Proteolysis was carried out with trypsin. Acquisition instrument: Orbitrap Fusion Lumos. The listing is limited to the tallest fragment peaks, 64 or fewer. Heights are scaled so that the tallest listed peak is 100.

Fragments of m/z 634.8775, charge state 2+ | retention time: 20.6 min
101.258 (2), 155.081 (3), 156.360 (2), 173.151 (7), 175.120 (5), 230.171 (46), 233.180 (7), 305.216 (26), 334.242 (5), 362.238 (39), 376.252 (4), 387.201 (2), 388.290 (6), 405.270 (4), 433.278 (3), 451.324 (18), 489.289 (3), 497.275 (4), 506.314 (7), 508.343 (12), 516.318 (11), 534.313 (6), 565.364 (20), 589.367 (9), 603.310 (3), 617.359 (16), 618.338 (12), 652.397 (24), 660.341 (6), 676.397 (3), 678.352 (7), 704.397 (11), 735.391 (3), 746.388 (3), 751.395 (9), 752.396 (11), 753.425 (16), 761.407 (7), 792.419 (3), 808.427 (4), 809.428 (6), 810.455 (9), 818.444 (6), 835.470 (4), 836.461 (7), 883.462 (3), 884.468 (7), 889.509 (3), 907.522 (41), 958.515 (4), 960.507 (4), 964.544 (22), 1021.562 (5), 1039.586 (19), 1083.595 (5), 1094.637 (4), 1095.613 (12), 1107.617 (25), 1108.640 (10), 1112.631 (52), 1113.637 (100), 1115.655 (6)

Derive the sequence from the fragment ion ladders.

Since the precursor at m/z 634.8775 has charge 2+, its neutral mass is 1267.740 Da.

y series | from C-terminus | start H2O + H+ (19.018):
y1 451.324: +432.306 = K(+304.21)
y2 508.343: +57.019 = G
y3 565.364: +57.021 = G
y4 652.397: +87.033 = S
y6 810.455: +158.058 = a gap (could be A + S, or G + T, in either order)
y7 907.522: +97.067 = P
From: last y ion; to: whole peptide (MH+); difference: 361.23 = G with the terminal +304.21

The b ladder begins at 1.007 (a proton) and is read from the N-terminus:
b1 362.238: +361.231 = G with the terminal +304.21
b3 516.318: +154.080 = a gap (could be G + P, in either order)
b4 617.359: +101.041 = T
b5 704.397: +87.038 = S
b6 761.407: +57.010 = G
b7 818.444: +57.037 = G
Mass difference, last b ion to MH+ minus H2O: 432.29 = K(+304.21)

Given the precursor mass, the b ion at 516.318 and the y ion at 810.455 break bonds that are 57.02 apart: G

Peptide match [TMTpro]-GPGTSGGK[TMTpro]; calc. mass 1267.738 Da.

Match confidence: 99%
Interpreted peaks: 305.216: cleaved tag, 334.242: a1, 362.238: b1, 451.324: y1, 508.343: y2, 516.318: b3, 565.364: y3, 589.367: a4, 617.359: b4, 652.397: y4, 676.397: a5, 704.397: b5, 761.407: b6, 810.455: y6, 818.444: b7, 889.509: y7-H2O, 907.522: y7